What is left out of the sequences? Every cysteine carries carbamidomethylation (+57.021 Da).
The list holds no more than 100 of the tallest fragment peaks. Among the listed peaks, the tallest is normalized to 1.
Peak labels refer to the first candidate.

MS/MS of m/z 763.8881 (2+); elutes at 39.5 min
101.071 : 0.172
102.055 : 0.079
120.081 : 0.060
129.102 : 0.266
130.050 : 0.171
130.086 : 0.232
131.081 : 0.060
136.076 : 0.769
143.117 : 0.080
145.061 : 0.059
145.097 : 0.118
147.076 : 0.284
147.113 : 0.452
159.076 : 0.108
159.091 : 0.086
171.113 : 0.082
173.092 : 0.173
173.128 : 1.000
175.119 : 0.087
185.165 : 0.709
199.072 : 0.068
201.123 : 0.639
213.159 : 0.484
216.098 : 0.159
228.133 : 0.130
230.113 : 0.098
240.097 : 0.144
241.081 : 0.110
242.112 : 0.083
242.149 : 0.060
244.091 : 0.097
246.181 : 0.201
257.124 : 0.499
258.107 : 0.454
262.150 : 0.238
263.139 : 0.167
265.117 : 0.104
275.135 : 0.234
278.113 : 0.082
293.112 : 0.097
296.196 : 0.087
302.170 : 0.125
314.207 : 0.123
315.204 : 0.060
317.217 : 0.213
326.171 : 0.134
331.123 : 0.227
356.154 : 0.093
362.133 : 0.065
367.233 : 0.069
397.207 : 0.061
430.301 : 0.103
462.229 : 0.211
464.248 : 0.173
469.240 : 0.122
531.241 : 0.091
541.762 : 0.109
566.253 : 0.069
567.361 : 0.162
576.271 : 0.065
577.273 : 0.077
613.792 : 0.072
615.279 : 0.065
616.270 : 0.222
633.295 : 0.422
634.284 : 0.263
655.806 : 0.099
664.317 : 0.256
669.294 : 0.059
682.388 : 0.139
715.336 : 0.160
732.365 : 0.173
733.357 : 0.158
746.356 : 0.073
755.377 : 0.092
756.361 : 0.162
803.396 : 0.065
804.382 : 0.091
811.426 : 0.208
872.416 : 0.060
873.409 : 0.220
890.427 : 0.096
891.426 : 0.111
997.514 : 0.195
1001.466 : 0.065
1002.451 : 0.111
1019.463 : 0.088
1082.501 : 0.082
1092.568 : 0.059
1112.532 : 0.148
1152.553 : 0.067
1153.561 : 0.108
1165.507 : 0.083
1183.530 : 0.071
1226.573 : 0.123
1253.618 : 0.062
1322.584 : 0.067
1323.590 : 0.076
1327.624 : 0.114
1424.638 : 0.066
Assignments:
  147.113 y1 +K
  246.181 y2 +V
  317.217 y3 +A
  430.301 y4 +L
  567.361 y5 +H
  682.388 y6 +D
  811.426 y7 +E
  997.514 y8 +W
  201.123 b2 +SL
  302.170 b3 +T
  129.102 y1-H2O
  130.086 y1-NH3
  173.128 a2
  102.055 immonium E
  159.091 immonium W
Ranked matches:
1) SLTNNWEDHLAVK [90%]
Modified residues: none
Monoisotopic mass: 1525.7525 Da
Mass error: +6.0 ppm
Intensity explained: 25%
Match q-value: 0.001
Protein match: Putative heat shock protein HSP 90-alpha A5 (HSP90AA5P, Q58FG0)
Location: 139-151
Species: Homo sapiens
Specificity: one end was not made by the enzyme
Residues the ladder does not order: S1-L2

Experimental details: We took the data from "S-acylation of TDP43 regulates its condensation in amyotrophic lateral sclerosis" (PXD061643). The sample originates from Homo sapiens. Sample details: strain: SH-SY5Y; material: cells; genotype: TurboID-TDP43 C244A mutant; extract: streptavidin pull-down. Digestion of the proteins employed trypsin. Fragmentation: HCD; instrument: Q Exactive.